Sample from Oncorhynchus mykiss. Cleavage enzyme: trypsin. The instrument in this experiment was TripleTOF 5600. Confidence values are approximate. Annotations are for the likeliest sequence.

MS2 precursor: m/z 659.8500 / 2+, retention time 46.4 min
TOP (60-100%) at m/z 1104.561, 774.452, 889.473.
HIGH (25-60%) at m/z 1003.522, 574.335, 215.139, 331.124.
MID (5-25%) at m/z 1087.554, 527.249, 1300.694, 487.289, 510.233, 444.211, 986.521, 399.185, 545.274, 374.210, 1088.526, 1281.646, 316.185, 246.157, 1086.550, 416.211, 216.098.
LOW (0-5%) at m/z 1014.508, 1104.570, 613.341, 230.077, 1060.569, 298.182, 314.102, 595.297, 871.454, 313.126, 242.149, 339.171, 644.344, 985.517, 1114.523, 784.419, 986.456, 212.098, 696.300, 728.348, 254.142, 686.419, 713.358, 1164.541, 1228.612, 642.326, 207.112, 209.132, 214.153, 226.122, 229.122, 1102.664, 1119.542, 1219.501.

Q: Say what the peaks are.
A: internal LQ-CO at 214.153, b2 at 215.139, internal TN at 216.098, internal ND at 230.077, internal LQ at 242.149, y2 at 246.157, b3-H2O at 298.182, b3 at 316.185, internal TND at 331.124, y3 at 374.210, internal SSLQ at 416.211, internal LTND at 444.211, y4 at 487.289, b5-H2O at 527.249, y5 at 574.335, y6-NH3 at 644.344, b7-NH3 at 728.348, y7 at 774.452, y8-H2O at 871.454, y8 at 889.473, y9-H2O at 985.517, y9 at 1003.522, y10-H2O at 1086.550, y10-NH3 at 1087.554, y10 at 1104.561

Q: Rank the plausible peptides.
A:
- TLTNDISSLQAR | 0.99

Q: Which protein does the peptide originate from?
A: Dolichyl-diphosphooligosaccharide--protein glycosyltransferase subunit 1 (LOC110527949, A0A060W2P7), residues 520 to 531 (shared; other genes: 1).

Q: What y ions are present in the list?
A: y2, y3, y4, y5, y7, y8, y9 and y10.

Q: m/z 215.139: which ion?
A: The peak at m/z 215.139 belongs to b2, i.e. the first 2 residues (TL), charge 1+.

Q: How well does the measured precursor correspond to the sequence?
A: The calculated m/z comes out at 659.8517, for an error of -2.6 ppm.